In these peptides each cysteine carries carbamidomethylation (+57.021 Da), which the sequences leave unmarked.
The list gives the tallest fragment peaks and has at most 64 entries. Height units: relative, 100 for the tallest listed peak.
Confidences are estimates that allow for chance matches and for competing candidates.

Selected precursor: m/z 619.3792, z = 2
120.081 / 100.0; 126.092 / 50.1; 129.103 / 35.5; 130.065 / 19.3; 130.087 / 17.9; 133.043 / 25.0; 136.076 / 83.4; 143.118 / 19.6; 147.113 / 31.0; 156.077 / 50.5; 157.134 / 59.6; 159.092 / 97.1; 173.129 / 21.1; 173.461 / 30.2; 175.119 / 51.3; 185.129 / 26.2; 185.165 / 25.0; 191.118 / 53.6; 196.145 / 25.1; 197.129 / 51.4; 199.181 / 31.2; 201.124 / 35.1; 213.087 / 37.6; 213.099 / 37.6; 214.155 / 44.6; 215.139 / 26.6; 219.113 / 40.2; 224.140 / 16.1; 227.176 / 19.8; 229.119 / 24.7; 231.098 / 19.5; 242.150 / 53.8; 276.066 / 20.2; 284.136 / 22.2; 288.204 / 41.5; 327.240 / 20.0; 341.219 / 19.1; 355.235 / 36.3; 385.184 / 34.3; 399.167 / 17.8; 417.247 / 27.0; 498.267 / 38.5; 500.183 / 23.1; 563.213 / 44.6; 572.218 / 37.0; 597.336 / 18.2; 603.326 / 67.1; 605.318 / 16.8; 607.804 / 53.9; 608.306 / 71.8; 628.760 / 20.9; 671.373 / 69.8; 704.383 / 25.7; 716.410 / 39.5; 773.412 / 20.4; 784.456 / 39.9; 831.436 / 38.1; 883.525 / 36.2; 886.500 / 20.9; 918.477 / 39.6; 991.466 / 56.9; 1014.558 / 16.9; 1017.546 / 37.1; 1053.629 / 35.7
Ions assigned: 147.11 y1+ | 671.37 y6+ | 784.46 y7+ | 883.53 y8+ | 1053.63 y10+ | 185.13 b2+ | 242.15 b3+ | 355.24 b4+ | 129.10 y1-H2O+ | 130.09 y1-NH3+ | 224.14 b3-H2O+ | 157.13 a2+ | 214.16 a3+ | 327.24 a4+
Likeliest peptide: AIGLVIPELQGK
Reliability: 0.99
PTMs: none
Chemical formula: C57H100N14O16
Theoretical neutral mass: 1236.7442 Da
Bond coverage: 6 of 11

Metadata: Fecal and culture pellets lysed in SDS/DTT with sonication, TCA/acetone precipitation, urea resolubilisation, iodoacetamide alkylation, FASP trypsin digestion, desalting; spike-in mixes analysed by nanoLC-MS/MS (XSelect CSH C18) on Orbitrap Fusion in DDA mode. Peptides were generated by digestion with trypsin. Note that the data were acquired on Orbitrap Fusion with HCD fragmentation.